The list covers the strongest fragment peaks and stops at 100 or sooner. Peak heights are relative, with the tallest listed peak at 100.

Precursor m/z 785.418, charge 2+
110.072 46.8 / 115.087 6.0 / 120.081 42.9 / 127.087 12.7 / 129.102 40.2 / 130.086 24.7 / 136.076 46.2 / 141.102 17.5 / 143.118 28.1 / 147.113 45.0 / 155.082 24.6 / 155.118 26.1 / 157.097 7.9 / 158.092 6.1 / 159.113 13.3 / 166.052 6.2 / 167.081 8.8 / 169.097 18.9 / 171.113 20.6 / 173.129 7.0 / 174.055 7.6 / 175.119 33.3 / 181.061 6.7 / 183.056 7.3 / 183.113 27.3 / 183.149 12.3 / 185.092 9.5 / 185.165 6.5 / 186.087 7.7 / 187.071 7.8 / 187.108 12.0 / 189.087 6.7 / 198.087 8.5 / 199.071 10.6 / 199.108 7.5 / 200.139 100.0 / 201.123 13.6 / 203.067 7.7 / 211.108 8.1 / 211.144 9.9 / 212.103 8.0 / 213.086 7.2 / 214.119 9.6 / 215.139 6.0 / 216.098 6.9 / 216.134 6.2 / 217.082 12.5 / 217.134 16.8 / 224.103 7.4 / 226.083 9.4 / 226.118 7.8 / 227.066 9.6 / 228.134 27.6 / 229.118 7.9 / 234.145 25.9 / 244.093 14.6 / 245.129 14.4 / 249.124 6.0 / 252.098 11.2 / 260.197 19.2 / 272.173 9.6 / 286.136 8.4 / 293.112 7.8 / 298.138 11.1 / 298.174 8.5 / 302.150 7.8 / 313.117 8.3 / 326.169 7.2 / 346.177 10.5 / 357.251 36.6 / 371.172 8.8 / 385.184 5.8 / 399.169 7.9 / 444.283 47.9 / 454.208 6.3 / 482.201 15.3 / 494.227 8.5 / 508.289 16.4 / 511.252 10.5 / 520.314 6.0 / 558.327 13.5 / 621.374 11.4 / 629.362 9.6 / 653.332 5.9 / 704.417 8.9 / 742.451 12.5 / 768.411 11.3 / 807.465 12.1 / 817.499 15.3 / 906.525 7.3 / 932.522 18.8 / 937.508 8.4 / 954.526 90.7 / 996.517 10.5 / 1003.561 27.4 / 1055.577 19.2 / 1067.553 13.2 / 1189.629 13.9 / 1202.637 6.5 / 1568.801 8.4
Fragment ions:
147.113 y1 +K
234.145 y2 +S
444.283 y4 +PI
558.327 y5 +N
629.362 y6 +A
742.451 y7 +L
954.526 y9 +PD
1055.577 y10 +T
1202.637 y11 +F
214.119 b2 +VN
129.102 y1-H2O
130.086 y1-NH3
216.134 y2-H2O
937.508 y9-NH3
298.174 internal-PIS
302.150 internal-GPF
326.169 internal-PDL
346.177 internal-PFT
511.252 internal-PDLAN
120.081 Imm-F
Ranking:
- VNGPFTPDLANPISK (99%)
Modifications: none; Calculated monoisotopic mass: 1568.8199 Da; Backbone bonds with an ion: 10 of 14

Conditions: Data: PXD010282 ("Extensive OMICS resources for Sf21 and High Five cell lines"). Species in the dataset: Spodoptera frugiperda and Trichoplusia ni. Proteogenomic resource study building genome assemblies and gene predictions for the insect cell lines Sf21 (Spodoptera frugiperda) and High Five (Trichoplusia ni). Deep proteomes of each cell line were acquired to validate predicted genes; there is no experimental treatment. Experimental condition: strain: Sf21; material: cells; extract: tryptic peptides, high pH reversed-phase prefractionated; method: MaxQuant Andromeda peak list, HCD FTMS. Protein cleavage by trypsin. Multiply charged fragments may be listed at their singly charged m/z, since the data were charge-deconvoluted.